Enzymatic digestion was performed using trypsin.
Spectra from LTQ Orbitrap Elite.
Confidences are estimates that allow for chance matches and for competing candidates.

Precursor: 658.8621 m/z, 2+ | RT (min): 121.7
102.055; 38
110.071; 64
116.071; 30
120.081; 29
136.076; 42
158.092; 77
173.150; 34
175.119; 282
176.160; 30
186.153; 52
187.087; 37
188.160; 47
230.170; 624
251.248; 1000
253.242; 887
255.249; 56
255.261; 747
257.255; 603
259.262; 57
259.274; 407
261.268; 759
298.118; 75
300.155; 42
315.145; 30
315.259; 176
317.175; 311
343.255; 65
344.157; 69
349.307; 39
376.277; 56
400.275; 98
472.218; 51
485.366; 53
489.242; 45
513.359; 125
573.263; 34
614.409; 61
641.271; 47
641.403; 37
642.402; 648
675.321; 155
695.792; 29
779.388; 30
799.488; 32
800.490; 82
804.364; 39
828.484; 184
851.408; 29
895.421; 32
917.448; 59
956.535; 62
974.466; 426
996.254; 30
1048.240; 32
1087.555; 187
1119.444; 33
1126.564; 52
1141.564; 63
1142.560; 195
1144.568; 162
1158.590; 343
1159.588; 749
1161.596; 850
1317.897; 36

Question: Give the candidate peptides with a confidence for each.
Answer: (tmt)-LGLEWQGER (prob. 0.99)

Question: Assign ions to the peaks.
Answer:
102.055	immonium E
158.092	y1-NH3+
175.119	y1+
230.170	tag ion
300.155	internal GLE
315.259	a1+
343.255	b1+
344.157	y3-NH3+
400.275	b2+
472.218	y4-NH3+
485.366	a3+
489.242	y4+
513.359	b3+
614.409	a4+
642.402	b4+
675.321	y5+
800.490	a5+
804.364	y6+
828.484	b5+
917.448	y7+
956.535	b6+
974.466	y8+

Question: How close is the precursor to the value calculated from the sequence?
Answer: The theoretical value, m/z 658.8616, yields a relative error of +0.7 ppm.

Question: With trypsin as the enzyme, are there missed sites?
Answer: It has none.

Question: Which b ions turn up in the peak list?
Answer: b1, b2, b3, b4, b5 and b6.